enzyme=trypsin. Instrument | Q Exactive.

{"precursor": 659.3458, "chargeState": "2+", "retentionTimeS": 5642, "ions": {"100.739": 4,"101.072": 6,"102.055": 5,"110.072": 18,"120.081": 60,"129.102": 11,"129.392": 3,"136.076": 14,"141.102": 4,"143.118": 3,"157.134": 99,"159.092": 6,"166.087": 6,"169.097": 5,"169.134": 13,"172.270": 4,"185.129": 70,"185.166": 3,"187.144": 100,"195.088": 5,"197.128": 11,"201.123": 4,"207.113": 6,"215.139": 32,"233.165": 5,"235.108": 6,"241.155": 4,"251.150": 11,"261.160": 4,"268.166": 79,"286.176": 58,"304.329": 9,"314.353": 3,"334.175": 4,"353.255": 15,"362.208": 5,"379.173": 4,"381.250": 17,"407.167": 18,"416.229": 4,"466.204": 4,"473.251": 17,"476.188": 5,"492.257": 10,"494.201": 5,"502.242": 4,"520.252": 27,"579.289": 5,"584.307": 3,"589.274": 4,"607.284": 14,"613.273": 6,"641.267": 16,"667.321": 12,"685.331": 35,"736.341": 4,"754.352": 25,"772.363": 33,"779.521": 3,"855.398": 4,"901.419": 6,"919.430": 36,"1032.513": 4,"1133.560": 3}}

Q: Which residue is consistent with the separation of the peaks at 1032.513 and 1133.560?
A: Measured gap 101.047 versus residue mass 101.048: a match to threonine (T).

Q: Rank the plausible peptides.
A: AITIFSPDGHLF - 99%

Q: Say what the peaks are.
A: 110.072: Imm-H, 120.081: Imm-F, 157.134: a2, 166.087: y1, 185.129: b2, 187.144: IT-CO internal, 195.088: GH internal, 197.128: IT-H2O internal, 207.113: FS-CO internal, 215.139: IT internal, 235.108: FS internal, 251.150: HL internal, 261.160: y2-H2O, 268.166: b3-H2O, 286.176: b3, 362.208: TIF internal, 381.250: b4-H2O, 407.167: PDGH internal, 416.229: y3, 473.251: y4, 520.252: PDGHL internal, 667.321: y6-H2O, 685.331: y6, 754.352: y7-H2O, 772.363: y7, 901.419: y8-H2O, 919.430: y8, 1032.513: y9, 1133.560: y10

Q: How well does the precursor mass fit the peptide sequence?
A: From the calculated m/z, 659.3455, an error of +0.4 ppm follows.

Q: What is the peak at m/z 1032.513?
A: The ion at m/z 1032.513 is y9, corresponding to the last 9 residues (IFSPDGHLF), charge 1+.

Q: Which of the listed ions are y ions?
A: y1, y3, y4, y6, y7, y8, y9 and y10.